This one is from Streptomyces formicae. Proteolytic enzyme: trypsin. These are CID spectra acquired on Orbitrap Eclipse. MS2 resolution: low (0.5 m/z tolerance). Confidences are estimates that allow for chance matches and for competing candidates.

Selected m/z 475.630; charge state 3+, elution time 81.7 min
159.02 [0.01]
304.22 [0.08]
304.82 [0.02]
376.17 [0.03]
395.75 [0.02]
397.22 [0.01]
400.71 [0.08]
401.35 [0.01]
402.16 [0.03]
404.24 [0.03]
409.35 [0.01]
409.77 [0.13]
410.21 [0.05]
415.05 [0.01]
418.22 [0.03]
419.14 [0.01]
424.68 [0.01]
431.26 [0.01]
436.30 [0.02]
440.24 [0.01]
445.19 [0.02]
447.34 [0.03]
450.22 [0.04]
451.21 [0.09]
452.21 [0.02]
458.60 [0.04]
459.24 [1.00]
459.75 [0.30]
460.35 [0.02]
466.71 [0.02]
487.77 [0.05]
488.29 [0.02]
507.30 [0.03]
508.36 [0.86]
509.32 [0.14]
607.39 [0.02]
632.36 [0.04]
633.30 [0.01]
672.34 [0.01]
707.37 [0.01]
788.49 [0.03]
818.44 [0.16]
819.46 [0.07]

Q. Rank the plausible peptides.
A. [TMTpro]-VIDWVGK[TMTpro]
Reliability: 0.99
Also possible: none found

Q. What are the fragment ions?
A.
mz,ion
304.22,y3++
376.17,a1
400.71,b4-H2O++
404.24,b1
409.77,b4++
450.22,b5-H2O++
451.21,y1
452.21,y1 M+1
459.24,b5++
487.77,b6++
508.36,y2
509.32,y2 M+1
607.39,y3
632.36,b3
633.30,b3 M+1
818.44,b4
819.46,b4 M+1

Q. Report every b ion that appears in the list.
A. b1, b3, b4, b5 and b6.

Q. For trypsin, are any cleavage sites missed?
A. The peptide contains none.

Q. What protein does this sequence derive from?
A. FAD-binding oxidoreductase (J4032_06950, A0ABY3WFF5), residues 87 to 93 (shared; other genes: 1).